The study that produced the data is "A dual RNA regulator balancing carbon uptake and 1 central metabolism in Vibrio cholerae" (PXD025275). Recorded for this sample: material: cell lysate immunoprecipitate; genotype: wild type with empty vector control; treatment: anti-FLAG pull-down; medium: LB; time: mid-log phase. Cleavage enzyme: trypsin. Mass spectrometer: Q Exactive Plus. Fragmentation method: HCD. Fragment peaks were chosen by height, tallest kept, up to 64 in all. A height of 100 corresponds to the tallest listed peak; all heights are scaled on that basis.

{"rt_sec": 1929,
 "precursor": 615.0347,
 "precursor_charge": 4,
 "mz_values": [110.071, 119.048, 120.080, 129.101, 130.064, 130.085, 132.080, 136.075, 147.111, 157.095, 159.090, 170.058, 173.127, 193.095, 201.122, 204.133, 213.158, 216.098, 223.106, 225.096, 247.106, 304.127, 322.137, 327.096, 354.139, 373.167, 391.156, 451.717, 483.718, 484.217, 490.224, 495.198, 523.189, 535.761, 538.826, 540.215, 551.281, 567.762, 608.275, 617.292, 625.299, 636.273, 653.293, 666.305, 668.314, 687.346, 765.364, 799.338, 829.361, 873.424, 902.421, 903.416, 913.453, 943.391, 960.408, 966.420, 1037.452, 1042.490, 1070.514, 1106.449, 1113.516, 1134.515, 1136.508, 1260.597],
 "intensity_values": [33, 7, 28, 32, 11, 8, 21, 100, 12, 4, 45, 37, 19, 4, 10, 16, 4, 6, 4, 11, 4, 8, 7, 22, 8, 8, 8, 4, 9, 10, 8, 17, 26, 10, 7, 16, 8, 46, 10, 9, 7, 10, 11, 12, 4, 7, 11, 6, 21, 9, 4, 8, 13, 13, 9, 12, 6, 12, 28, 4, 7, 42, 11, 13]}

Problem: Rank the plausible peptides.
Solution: WESHIYSGYTVPAHYDSM[+15.9949]IGK (secure, 99%)

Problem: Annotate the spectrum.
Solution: y1 +K (147.111); y2 +G (204.133); y5 +SM[+15.9949]I (551.281); y6 +D (666.305); y7 +Y (829.361); y8 +H (966.420); y8^2 (483.718); y9 +A (1037.452); y10 +P (1134.515); y10^2 (567.762); y11^2 +V (617.292); b4 (540.215); b5 +I (653.293); b8 +YSG (960.408); b16^3 (636.273); y1-18 (129.101); y1-17 (130.085); y7-64 (765.364); y8-64 (902.421); y8-64^2 (451.717); y10-64 (1070.514); y10-64^2 (535.761); a5 (625.299); int TV-28 (173.127); int TV (201.122); int SH (225.096); int GYT-18 (304.127); int GYT (322.137); int ESH (354.139); imm(H) (110.071); imm(Y) (136.075); imm(W) (159.090); y8^2+i (484.217)

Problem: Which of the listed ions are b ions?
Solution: b4, b5, b8 and b16.

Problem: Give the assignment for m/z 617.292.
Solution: Peak at m/z 617.292, assigned y11^2: the last 11 residues (VPAHYDSMIGK), charge 2+.

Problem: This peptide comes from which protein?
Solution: Biotin carboxylase (VC_0295, Q9KV62), residues 367 to 387.

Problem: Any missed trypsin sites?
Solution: No.